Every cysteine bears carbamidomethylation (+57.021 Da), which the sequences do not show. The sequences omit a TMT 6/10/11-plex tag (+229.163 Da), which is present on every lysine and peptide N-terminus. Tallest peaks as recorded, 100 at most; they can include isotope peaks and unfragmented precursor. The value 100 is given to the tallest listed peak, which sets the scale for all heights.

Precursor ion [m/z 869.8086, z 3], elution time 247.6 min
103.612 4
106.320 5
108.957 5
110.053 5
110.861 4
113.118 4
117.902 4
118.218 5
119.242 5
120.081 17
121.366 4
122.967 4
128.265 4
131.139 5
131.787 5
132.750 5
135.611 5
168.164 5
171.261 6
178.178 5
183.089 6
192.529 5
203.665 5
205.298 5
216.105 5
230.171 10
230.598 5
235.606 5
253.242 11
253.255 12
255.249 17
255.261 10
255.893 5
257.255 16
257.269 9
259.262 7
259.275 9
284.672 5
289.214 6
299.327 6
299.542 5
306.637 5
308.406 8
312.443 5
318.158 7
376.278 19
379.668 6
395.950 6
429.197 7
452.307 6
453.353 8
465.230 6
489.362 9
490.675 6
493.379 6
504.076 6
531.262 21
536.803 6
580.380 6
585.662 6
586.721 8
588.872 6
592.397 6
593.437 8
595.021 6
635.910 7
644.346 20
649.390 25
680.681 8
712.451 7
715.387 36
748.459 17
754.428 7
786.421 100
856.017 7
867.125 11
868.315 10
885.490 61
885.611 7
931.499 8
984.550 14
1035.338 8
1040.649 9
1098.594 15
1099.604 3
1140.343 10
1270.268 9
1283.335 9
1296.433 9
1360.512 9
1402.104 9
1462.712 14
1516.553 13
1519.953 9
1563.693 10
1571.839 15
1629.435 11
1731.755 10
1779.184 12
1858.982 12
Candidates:
#1 GDEIAAVVGGFVDAESLVCLK 99%
PTMs: only the fixed ones
Calculated monoisotopic mass: 2606.4031 Da
Precursor error: +0.3 ppm
Explained intensity: 38%
Bond coverage: 11 of 20
Taxon: Mytilus galloprovincialis
Peak assignments: y1 376.278; y2 489.362; y3 649.390; y4 748.459; b3 531.262; b4 644.346; b5 715.387; b6 786.421; b7 885.490; b8 984.550; b10 1098.594; internal DEIA 429.197; immonium F 120.081; whole tag 230.171; reporter 131.139; b10 isotope 1099.604

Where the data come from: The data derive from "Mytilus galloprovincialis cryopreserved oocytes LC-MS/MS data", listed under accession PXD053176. Sampled organism(s): Mytilus galloprovincialis. Sample details: material: oocytes; multiplexed conditions: seawater control, DMSO 1.5 M, ethylene glycol 1.5 M, each cryoprotectant with flash freezing or monitored slow freezing; fraction: 5. The sample was digested using trypsin. Spectra from LTQ Orbitrap Elite.